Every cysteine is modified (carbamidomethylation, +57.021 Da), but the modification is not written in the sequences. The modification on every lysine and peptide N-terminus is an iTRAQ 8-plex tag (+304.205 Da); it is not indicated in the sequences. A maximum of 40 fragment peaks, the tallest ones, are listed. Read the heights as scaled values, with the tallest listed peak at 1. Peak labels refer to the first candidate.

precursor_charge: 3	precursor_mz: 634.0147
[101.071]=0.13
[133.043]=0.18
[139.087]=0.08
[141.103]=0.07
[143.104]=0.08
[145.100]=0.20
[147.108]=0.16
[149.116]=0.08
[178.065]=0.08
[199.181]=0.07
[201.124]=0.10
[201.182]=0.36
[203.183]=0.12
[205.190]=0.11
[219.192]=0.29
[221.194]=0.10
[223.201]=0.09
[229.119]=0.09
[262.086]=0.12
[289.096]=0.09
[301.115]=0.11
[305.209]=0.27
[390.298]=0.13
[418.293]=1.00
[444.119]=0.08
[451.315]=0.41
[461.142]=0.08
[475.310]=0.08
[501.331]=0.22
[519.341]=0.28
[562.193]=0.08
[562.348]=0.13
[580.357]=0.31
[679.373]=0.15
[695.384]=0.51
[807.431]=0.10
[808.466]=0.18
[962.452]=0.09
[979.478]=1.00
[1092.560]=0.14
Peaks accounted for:
m/z 451.315: y1+ +K
m/z 580.357: y2+ +E
m/z 695.384: y3+ +D
m/z 808.466: y4+ +L
m/z 418.293: b1+ +I
m/z 519.341: b2+ +T
m/z 679.373: b3+ +C
m/z 807.431: b4+ +Q
m/z 979.478: b6+ +GD
m/z 1092.560: b7+ +L
m/z 562.348: y2-H2O+
m/z 501.331: b2-H2O+
m/z 962.452: b6-NH3+
m/z 390.298: a1+
m/z 201.124: internal DL-CO
m/z 229.119: internal DL
m/z 262.086: internal TC
m/z 289.096: internal CQ
m/z 301.115: internal QGD
m/z 461.142: internal CQGD
m/z 101.071: imm Q
m/z 133.043: imm C(cam)
m/z 305.209: tag ion
ID: ITCQGDLLDEK (99%)
Modified residues: only the fixed ones
Chemical formula: C67[13C]14H138N20[15N]2O27S
Calculated monoisotopic mass: 1899.0233 Da
Error: -0.5 ppm
Matched intensity: 73%
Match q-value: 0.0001
Residues whose order the peaks leave open: G5-D6

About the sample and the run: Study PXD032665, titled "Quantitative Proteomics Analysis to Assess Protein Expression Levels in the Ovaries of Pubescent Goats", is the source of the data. The sample was taken from Capra hircus. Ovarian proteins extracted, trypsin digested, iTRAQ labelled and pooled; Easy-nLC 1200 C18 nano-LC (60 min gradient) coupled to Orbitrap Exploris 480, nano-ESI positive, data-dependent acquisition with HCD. Sample details: strain: Anhui white goat; material: ovary; itraq mix: prepubertal and pubertal ovaries. Peptides were generated by digestion with trypsin.